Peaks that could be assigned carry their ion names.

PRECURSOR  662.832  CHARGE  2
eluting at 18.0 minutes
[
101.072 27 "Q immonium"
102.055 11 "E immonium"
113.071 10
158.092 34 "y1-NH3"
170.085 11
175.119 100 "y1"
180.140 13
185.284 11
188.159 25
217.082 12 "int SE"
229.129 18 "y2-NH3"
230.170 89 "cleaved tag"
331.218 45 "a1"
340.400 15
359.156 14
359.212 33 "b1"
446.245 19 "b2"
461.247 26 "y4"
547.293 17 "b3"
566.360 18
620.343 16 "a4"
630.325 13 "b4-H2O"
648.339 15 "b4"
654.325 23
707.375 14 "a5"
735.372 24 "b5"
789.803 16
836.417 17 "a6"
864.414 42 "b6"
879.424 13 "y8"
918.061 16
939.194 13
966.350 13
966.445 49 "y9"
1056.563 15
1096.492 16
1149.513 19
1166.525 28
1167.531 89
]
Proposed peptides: {"(+229.16)-ESTTSEQSAR": "99%"}
Mods: a TMT 6/10/11-plex tag on the N-terminus
Matched intensity: 63%
Bond coverage: 7 of 9
Protein match: ATP synthase subunit gamma (ATP5F1C, G1SM77)
Protein positions: 244-253
Protein's organism: Oryctolagus cuniculus
Precursor neutral mass: 1323.649 Da

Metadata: organism=Oryctolagus cuniculus. Sample details: strain: New Zealand White; material: left ventricular myocardium; tmt channels: daunorubicin-treated and saline control, 3 animals each. Proteins were proteolysed with trypsin. Acquired on Q Exactive with HCD.